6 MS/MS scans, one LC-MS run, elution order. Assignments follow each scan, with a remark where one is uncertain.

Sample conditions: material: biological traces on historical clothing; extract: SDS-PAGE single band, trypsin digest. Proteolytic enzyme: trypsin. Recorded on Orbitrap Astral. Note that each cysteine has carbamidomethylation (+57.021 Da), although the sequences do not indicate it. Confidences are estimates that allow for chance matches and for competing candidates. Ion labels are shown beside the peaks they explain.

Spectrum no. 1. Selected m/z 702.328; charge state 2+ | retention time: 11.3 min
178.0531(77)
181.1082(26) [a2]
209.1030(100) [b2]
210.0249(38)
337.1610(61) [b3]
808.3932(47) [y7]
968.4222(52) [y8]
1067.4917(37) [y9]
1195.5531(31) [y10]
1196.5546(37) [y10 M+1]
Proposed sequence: AHQVCPYSNATR (90%)
Molecular formula: C58H90N20O19S
Theoretical neutral mass: 1402.6412 Da
Backbone bonds with an ion: 4 of 11
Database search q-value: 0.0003

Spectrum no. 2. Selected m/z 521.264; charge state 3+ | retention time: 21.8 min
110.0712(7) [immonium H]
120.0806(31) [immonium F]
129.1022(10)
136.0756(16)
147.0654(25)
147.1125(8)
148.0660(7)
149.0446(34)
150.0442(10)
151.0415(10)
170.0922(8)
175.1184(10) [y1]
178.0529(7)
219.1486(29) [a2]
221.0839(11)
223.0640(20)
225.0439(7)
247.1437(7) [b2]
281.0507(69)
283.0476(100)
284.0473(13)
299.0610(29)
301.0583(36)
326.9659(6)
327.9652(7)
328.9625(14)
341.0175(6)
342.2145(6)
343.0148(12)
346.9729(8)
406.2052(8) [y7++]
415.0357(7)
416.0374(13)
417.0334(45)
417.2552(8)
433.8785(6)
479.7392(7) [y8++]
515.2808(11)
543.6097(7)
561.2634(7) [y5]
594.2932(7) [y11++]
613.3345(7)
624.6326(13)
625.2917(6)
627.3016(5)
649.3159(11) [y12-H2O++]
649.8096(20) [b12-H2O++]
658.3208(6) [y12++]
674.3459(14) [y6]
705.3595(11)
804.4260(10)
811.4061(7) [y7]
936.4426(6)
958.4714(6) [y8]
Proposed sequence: FVQGTAFHIDEAAR (99%)
Molecular formula: C70H104N20O21
Theoretical neutral mass: 1560.7685 Da
Backbone bonds with an ion: 7 of 13
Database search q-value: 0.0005

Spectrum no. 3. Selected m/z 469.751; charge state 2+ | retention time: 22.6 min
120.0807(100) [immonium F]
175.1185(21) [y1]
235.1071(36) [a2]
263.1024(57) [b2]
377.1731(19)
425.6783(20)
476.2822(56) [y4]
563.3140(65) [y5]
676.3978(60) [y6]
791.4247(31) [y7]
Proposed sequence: FDLSTVTR (99%)
Molecular formula: C41H67N11O14
Theoretical neutral mass: 937.4869 Da
Backbone bonds with an ion: 5 of 7
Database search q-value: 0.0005

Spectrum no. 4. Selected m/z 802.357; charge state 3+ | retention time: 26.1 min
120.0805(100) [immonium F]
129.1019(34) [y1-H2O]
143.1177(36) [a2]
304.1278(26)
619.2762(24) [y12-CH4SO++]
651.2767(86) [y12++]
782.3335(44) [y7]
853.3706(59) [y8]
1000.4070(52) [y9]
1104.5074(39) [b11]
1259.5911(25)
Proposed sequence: GLGATGHFTFDPGFM[+15.9949]ATASCESK (60%)

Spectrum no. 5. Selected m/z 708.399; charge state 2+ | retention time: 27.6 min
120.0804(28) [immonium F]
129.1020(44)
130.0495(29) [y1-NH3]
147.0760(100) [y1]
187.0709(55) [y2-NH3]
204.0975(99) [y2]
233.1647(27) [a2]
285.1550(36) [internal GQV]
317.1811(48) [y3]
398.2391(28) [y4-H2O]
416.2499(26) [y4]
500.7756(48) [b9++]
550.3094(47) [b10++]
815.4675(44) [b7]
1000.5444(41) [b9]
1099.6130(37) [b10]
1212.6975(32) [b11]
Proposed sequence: LFKDPTIGQVLGQ (90%)
Molecular formula: C65H106N16O19
Theoretical neutral mass: 1414.7820 Da
Backbone bonds with an ion: 5 of 12
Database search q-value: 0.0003

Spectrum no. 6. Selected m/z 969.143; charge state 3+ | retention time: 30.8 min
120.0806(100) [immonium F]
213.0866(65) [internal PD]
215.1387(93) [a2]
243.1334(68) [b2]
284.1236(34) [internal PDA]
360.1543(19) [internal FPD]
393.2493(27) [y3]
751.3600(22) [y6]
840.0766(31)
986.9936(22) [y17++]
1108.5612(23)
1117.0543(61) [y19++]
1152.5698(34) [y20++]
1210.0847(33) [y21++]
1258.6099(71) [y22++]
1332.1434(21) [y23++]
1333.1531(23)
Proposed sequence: ELFPDAPYIARPGQINAWDNEDFVK (90%)
Molecular formula: C134H193N33O40
Theoretical neutral mass: 2904.4083 Da
Backbone bonds with an ion: 8 of 24
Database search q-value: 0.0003